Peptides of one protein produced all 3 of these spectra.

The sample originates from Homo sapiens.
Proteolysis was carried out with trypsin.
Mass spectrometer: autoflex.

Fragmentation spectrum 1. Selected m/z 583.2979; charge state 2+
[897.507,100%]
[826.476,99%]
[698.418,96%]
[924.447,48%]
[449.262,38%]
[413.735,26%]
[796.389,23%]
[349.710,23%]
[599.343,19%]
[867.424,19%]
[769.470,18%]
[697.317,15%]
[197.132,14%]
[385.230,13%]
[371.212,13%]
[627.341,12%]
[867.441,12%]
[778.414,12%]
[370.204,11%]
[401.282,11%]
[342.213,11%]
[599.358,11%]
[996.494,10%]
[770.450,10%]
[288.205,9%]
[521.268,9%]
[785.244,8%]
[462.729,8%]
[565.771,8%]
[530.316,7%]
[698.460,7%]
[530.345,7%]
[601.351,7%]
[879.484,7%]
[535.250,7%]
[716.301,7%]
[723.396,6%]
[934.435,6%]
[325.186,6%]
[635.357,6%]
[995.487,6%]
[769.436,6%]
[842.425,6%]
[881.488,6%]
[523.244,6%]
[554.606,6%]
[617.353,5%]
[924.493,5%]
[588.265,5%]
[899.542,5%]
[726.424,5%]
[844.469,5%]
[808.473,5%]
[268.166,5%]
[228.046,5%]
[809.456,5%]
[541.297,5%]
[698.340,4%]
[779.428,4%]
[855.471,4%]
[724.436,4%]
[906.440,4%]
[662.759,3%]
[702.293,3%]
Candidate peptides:
1. GLAGAVS(ph)ELLR: 0.99
Assigned peaks: 288.21 y2 | 401.28 y3 | 530.32 y4 | 697.32 y5 | 796.39 y6 | 867.44 y7 | 924.45 y8 | 462.73 y8²⁺ | 995.49 y9 | 370.20 b5 | 599.36 y5-H3PO4 | 698.42 y6-H3PO4 | 349.71 y6-H3PO4²⁺ | 769.44 y7-H3PO4 | 385.23 y7-H3PO4²⁺ | 826.48 y8-H3PO4 | 906.44 y8-H2O | 413.74 y8-H3PO4²⁺ | 897.51 y9-H3PO4 | 449.26 y9-H3PO4²⁺ | 342.21 a5

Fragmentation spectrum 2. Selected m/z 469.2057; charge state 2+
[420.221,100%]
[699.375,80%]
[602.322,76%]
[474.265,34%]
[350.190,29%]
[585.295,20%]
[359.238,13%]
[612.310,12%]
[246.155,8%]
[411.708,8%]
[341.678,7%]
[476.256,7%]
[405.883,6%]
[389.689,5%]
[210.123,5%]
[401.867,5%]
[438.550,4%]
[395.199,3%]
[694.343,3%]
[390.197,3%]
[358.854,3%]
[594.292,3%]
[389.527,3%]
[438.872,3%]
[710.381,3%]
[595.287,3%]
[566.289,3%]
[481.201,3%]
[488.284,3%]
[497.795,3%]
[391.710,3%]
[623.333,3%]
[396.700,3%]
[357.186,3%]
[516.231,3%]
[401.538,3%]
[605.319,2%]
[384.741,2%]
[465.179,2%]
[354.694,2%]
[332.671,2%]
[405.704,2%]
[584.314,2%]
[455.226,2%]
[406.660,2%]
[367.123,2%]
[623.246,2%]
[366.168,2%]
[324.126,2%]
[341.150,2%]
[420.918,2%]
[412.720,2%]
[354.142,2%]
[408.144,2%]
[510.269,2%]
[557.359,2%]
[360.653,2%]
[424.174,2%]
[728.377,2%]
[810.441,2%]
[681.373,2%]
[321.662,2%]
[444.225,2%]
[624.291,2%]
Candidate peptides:
1. GT(ph)PQDLAR: 0.99
Assigned peaks: 246.16 y2 | 359.24 y3 | 474.27 y4 | 602.32 y5 | 699.38 y6 | 350.19 y6²⁺ | 584.31 y5-H2O | 585.30 y5-NH3 | 341.68 y6-NH3²⁺ | 391.71 y7-H3PO4²⁺ | 481.20 b5-H3PO4 | 420.22 parent-H3PO4²⁺

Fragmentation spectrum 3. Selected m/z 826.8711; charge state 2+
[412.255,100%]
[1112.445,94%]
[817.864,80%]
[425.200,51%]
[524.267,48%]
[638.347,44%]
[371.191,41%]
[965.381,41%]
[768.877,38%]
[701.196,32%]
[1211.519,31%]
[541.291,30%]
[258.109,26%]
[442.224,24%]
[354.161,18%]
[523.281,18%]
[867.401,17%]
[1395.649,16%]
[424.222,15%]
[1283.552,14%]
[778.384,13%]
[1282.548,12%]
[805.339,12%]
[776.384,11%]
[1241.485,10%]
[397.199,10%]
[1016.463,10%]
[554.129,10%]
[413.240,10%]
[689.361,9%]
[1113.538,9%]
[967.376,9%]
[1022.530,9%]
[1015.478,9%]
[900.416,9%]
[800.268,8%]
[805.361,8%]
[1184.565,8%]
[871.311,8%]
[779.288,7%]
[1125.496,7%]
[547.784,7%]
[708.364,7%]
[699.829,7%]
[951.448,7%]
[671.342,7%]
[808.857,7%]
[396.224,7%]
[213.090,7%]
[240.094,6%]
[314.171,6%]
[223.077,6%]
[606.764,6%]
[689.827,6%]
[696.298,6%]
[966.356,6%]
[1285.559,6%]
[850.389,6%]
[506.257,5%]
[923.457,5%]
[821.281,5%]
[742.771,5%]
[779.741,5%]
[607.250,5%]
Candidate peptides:
1. QELAVFC(cam)S(ph)PEPPAK: 0.99
Assigned peaks: 412.26 y4 | 638.35 y6 | 805.34 y7 | 965.38 y8 | 1211.52 y10 | 1282.55 y11 | 1395.65 y12 | 258.11 b2 | 371.19 b3 | 442.22 b4 | 541.29 b5 | 1112.45 b9 | 1241.49 b10 | 867.40 y8-H3PO4 | 1113.54 y10-H3PO4 | 1184.57 y11-H3PO4 | 240.09 b2-H2O | 354.16 b3-NH3 | 424.22 b4-H2O | 425.20 b4-NH3 | 523.28 b5-H2O | 524.27 b5-NH3 | 671.34 b6-NH3 | 817.86 parent-H2O²⁺ | 314.17 int ELA | 413.24 int ELAV | 554.13 int C(cam)S(ph)PE | 1283.55 y11 iso1

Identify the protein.
Talin-1 (TLN1, Q9Y490).